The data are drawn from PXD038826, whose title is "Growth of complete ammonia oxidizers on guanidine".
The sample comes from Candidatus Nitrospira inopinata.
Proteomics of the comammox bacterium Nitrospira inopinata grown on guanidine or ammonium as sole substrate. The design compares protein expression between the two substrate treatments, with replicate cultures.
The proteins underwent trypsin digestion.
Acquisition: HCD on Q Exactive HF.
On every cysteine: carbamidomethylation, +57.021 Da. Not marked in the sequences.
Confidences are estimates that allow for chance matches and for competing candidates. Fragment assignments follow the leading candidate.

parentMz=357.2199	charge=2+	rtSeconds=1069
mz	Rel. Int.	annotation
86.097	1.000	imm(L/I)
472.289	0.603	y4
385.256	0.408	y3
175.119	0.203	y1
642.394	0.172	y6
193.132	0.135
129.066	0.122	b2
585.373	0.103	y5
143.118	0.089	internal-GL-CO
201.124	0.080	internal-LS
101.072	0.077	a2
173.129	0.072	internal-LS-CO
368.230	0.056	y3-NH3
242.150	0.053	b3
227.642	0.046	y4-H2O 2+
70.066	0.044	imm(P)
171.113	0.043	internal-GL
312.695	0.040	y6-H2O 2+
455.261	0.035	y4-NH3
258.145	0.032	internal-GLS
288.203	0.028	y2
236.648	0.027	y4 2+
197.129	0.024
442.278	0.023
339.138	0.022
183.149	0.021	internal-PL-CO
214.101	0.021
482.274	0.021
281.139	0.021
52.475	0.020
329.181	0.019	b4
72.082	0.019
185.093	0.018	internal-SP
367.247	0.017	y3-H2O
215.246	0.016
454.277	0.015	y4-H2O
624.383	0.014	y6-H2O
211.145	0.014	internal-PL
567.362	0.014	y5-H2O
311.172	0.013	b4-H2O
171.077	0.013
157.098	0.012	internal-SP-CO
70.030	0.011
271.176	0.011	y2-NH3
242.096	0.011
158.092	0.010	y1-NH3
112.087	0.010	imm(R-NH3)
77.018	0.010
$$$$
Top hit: AGLSPLR
Match confidence: 0.99
Not ruled out: none found
Modifications: none | Molecular formula: C31H56N10O9 | Calculated mass: 712.4232 Da | Precursor error: +2.9 ppm | Matched intensity: 91% | Cleavages seen: 6 of 6 | Measured neutral mass: 712.425 Da | Residues the ladder does not order: none